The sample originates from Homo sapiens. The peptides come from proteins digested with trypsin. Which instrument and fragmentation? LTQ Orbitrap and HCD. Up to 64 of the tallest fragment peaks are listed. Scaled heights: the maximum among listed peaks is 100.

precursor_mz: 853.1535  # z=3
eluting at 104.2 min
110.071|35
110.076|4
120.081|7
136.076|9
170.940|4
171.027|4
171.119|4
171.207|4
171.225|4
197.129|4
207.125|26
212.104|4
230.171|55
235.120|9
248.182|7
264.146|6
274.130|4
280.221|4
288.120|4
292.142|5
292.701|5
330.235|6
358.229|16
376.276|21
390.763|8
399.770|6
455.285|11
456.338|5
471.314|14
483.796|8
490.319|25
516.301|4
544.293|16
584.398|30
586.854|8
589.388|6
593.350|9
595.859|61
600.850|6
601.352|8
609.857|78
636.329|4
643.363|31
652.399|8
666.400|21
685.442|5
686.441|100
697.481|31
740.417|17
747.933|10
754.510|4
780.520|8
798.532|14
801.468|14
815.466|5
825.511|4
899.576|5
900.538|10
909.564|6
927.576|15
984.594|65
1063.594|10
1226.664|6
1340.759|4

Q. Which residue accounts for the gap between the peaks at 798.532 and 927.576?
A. Peak-to-peak difference 129.044; matches glutamate (E), residue mass 129.043.

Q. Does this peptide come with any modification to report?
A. Yes - a TMT 6/10/11-plex tag on the N-terminus and a TMT 6/10/11-plex tag on K18.

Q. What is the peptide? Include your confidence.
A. (tmt)-QLLLTEGPHLYYVDPVNK(tmt)
Reliability: 99%

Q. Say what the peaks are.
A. y1+ = 376.28 | y2+ = 490.32 | y3+ = 589.39 | y4+ = 686.44 | y5+ = 801.47 | y6+ = 900.54 | y7+ = 1063.59 | y8+ = 1226.66 | b1+ = 358.23 | b2+ = 471.31 | b3+ = 584.40 | b4+ = 697.48 | b5+ = 798.53 | b6+ = 927.58 | b7+ = 984.59 | b9++ = 609.86 | b10++ = 666.40 | b11++ = 747.93 | b5-H2O+ = 780.52 | b6-H2O+ = 909.56 | b9-H2O++ = 600.85 | a1+ = 330.24 | a6+ = 899.58 | internal PV = 197.13 | internal PH-CO = 207.13 | internal PH = 235.12 | internal TEG = 288.12 | internal GPH = 292.14 | imm(H) = 110.07 | imm(Y) = 136.08 | tag ion = 230.17 | b9-H2O++ iso1 = 601.35

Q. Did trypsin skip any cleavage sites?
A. No.

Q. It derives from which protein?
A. 3-phosphoinositide-dependent protein kinase 1 (PDPK1, O15530), residues 475 to 492.